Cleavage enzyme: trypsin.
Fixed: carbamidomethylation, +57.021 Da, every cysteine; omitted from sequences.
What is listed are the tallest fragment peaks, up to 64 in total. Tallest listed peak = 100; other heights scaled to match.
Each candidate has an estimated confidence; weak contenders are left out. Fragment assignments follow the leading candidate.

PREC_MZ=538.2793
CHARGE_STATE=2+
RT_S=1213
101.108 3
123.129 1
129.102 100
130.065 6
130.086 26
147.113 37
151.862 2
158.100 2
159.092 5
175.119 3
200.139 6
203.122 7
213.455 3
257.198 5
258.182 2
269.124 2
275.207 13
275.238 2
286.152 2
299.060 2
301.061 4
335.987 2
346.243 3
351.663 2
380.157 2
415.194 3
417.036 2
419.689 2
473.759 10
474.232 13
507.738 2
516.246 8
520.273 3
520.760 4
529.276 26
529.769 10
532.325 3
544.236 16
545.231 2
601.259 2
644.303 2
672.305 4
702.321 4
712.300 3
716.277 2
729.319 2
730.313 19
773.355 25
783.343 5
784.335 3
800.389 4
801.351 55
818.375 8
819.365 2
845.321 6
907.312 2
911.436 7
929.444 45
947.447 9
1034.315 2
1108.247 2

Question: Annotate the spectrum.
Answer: 147.11 y(1) +K, 275.21 y(2) +K, 346.24 y(3) +A, 532.33 y(4) +W, 473.76 y(7) 2+ +REE, 286.15 b(2) +ER, 415.19 b(3) +E, 544.24 b(4) +E, 730.31 b(5) +W, 801.35 b(6) +A, 929.44 b(7) +K, 129.10 y(1)-H2O, 130.09 y(1)-NH3, 257.20 y(2)-H2O, 258.18 y(2)-NH3, 269.12 b(2)-NH3, 712.30 b(5)-H2O, 783.34 b(6)-H2O, 911.44 b(7)-H2O, 702.32 a(5), 773.36 a(6), 529.28 precursor-H2O 2+, 529.77 precursor-NH3 2+, 200.14 AK internal, 101.11 immonium K, 159.09 immonium W

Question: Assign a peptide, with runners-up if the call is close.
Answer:
* EREEWAKK (firm)

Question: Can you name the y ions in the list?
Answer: y1, y2, y3, y4 and y7.

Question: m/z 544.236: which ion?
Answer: The ion b(4) accounts for m/z 544.236: the first 4 residues (EREE), charge 1+.

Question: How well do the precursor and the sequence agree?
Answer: The calculated m/z equals 538.2802; accordingly, the error equals -1.6 ppm.

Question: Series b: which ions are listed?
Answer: b2, b3, b4, b5, b6 and b7.